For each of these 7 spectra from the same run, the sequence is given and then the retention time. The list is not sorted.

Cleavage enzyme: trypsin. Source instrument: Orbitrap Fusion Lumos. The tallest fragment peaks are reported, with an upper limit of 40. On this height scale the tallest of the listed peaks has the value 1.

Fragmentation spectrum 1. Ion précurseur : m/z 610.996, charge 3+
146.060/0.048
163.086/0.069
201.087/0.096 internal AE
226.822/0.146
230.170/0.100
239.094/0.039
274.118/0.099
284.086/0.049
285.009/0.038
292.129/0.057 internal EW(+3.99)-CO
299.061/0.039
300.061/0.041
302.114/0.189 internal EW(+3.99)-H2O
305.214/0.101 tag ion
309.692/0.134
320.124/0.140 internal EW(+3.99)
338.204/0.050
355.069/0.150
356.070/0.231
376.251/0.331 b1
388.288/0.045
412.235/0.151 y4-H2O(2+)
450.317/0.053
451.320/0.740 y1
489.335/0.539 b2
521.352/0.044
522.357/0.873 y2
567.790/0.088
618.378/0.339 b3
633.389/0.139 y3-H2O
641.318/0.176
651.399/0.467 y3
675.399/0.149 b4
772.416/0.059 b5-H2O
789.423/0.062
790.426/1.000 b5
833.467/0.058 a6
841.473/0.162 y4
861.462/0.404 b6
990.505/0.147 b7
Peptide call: (+304.21)-ALEGDAEW(+3.99)EAK(+304.21)
Estimated probability: 90%
RT: 55.8 min

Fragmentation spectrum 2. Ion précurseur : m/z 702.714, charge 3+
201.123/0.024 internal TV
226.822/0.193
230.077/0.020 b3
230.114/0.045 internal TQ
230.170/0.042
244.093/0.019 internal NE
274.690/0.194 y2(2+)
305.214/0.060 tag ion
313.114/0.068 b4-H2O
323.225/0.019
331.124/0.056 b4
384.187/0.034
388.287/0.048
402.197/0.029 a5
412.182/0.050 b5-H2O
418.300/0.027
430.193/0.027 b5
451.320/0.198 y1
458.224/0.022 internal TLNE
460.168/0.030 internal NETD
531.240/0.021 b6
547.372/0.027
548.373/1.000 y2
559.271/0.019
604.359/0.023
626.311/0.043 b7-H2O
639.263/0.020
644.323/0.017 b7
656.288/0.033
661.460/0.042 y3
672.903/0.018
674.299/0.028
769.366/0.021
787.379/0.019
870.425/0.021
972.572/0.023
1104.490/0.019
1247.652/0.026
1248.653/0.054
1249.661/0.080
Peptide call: GGDTVTLNETDLTQIPK(+304.21)
Estimated probability: 99%
RT: 68.8 min

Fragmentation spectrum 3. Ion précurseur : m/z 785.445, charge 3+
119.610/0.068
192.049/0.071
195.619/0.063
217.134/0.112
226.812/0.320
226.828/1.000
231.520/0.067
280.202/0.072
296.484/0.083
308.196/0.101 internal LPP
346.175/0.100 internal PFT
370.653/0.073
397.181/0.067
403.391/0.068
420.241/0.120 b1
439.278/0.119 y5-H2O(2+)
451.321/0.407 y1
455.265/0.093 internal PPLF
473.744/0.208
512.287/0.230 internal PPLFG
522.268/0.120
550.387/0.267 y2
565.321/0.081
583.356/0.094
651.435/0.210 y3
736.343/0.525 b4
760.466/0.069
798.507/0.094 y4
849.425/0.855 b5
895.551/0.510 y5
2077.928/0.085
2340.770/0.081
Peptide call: (+304.21)-N(+0.98)NSDLPPLFGVPFTVK(+304.21)
Estimated probability: 98%
RT: 91.4 min

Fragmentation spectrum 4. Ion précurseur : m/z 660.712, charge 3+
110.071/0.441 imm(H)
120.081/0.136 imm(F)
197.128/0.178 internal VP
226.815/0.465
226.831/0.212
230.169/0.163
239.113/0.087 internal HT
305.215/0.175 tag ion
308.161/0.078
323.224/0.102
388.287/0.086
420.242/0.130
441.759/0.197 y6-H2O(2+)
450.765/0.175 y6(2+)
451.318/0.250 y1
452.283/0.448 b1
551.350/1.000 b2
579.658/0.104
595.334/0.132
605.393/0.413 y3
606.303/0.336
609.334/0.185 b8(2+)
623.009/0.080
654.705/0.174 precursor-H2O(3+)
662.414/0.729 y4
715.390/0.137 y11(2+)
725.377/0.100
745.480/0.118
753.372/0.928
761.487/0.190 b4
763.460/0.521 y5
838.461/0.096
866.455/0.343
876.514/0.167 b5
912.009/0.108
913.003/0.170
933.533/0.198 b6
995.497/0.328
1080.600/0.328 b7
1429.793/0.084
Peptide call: (+304.21)-FVPIN(+0.98)GFHTGPGK(+304.21)
Estimated probability: 99%
RT: 71.1 min

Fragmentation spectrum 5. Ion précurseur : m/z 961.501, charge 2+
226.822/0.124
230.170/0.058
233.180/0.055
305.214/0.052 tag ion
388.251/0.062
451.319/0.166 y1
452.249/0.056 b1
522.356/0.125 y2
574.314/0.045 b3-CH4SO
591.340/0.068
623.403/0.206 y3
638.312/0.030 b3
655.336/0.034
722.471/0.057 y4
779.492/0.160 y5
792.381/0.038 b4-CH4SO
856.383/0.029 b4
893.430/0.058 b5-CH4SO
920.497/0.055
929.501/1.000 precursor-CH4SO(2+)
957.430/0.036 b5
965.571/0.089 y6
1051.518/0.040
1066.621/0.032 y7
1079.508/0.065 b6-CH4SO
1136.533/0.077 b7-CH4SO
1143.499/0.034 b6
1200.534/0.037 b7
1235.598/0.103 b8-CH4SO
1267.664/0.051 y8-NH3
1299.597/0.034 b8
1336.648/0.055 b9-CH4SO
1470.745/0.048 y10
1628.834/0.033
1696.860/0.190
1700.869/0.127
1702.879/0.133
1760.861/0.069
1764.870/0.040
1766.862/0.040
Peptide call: (+304.21)-M(+15.99)GEW(+31.99)TWGVTAK(+304.21)
Estimated probability: 90%
RT: 68.7 min

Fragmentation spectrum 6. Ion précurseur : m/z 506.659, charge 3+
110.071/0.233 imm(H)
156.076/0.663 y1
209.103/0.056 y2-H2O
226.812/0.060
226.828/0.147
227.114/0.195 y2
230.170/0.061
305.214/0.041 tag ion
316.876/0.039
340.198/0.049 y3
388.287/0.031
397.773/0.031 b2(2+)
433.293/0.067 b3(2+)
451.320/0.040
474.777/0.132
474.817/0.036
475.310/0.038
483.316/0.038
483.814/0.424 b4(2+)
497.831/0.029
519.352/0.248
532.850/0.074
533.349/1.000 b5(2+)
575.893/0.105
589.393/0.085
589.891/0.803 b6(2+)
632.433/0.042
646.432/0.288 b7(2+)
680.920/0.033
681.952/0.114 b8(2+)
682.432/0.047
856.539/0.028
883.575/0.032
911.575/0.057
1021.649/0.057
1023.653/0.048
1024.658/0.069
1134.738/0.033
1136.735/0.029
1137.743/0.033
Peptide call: (+304.21)-GK(+304.21)ATVILAH
Estimated probability: 99%
RT: 52.7 min

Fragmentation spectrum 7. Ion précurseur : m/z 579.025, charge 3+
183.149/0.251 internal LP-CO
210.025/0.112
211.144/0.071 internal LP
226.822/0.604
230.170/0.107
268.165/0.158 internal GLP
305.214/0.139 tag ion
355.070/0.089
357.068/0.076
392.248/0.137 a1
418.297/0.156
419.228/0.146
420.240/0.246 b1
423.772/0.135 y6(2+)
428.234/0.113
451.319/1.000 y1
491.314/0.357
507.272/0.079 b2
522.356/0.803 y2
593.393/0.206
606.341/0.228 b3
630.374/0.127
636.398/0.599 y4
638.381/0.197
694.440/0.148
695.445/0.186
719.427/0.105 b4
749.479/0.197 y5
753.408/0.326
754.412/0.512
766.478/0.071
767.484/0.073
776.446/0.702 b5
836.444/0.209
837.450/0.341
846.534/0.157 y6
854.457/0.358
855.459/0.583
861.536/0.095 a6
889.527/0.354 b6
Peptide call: (+304.21)-N(+0.98)SVLGLPLGGAK(+304.21)
Estimated probability: 99%
RT: 79.7 min